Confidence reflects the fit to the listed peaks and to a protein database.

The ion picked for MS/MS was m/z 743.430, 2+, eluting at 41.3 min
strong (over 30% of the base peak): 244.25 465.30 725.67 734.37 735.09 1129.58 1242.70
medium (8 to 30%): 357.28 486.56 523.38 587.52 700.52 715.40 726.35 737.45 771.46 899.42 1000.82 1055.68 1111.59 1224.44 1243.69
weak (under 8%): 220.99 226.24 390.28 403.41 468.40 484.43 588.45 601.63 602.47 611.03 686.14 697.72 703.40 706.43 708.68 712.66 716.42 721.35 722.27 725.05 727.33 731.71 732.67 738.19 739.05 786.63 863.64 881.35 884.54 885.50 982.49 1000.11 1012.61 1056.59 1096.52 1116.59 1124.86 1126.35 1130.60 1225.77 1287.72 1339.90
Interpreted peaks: 226.24: y2-H2O; 244.25: y2; 357.28: y3; 468.40: y4-H2O; 486.56: y4; 587.52: y5; 588.45: y5 M+1; 700.52: y6; 715.40: b8; 716.42: b8 M+1; 734.37: parent-H2O++; 771.46: y7; 786.63: b9; 884.54: y8; 899.42: b10; 982.49: b11-H2O; 1000.82: b11; 1012.61: y10; 1111.59: b12-H2O; 1129.58: b12; 1130.60: b12 M+1; 1242.70: b13; 1243.69: b13 M+1; 1287.72: y13; 1339.90: b14
Call: VVSSTGALALTEIPK, 99%
Mods: none; Monoisotopic mass: 1484.8450 Da; Share of listed intensity explained: 57%; Bonds covered: 10 of 14; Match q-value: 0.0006; Order taken from the database: S3-T5, G6-A7

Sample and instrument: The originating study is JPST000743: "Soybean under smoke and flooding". Sample details: organism: Glycine max. The protease here was trypsin. Instrument of acquisition: LTQ Orbitrap. Fragments were measured at unit resolution, so match them within 0.5 m/z.